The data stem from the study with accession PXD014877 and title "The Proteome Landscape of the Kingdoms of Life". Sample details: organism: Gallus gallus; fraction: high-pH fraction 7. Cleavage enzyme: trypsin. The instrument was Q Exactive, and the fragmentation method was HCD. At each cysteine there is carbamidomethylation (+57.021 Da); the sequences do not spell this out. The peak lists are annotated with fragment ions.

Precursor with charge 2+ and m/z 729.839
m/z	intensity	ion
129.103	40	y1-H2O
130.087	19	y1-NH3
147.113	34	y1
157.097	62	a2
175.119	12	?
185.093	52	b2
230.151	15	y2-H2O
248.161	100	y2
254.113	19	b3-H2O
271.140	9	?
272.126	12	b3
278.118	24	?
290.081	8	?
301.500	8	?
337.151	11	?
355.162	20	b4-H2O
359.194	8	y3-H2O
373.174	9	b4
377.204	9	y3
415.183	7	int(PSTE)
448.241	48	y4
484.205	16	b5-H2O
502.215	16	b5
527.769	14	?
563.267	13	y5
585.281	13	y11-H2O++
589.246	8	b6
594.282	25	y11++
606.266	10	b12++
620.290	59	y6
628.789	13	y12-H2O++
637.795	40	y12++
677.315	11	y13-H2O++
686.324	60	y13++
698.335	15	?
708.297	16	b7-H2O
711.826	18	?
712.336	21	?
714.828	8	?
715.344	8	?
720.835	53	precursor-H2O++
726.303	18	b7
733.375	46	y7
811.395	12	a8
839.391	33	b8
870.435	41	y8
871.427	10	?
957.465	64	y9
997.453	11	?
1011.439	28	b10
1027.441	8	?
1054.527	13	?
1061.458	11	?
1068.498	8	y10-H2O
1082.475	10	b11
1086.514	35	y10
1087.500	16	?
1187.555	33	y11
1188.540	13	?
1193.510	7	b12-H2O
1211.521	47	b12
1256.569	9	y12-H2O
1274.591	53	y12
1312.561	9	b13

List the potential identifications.
SPSTESHLGDAETK
Confidence in the match: 0.99